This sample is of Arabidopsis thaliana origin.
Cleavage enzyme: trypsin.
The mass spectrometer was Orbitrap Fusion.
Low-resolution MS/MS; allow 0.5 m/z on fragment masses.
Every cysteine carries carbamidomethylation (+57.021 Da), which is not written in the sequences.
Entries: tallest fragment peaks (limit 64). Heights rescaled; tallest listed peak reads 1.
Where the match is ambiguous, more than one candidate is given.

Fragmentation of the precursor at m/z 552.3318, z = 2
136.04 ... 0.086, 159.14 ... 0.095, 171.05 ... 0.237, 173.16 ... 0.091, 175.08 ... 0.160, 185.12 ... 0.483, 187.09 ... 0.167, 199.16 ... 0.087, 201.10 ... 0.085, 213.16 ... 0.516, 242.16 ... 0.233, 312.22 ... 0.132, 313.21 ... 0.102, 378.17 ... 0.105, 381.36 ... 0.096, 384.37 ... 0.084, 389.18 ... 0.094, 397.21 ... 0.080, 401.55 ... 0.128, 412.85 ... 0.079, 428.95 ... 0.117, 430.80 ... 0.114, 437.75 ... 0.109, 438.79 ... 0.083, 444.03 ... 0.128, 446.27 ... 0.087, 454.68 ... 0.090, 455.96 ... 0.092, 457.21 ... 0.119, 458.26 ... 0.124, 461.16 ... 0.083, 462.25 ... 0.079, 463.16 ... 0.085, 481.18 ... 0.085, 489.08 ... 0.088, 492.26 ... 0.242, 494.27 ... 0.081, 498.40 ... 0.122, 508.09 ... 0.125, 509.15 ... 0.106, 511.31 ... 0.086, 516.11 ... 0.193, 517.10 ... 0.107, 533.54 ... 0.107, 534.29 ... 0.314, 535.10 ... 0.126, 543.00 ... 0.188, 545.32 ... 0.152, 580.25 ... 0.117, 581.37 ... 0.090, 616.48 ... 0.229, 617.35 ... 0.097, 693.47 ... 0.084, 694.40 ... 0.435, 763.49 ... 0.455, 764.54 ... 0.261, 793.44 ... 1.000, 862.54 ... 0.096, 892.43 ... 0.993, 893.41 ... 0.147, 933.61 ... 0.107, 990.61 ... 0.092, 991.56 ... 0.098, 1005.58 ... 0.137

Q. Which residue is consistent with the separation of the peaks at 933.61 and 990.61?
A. Spacing 57.00 -> glycine (G), residue mass 57.02.

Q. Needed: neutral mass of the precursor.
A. Take the m/z, subtract 1.00728, multiply what remains by 2, and you get 1102.649 Da.

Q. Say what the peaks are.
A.
175.08	y1
458.26	y4
545.32	y5
616.48	y6
763.49	y7
862.54	y8
933.61	y9
990.61	y10
171.05	b2
242.16	b3
617.35	y6 isotope
764.54	y7 isotope

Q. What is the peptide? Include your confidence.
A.
- LGAVFASGLLR (confidence 99%)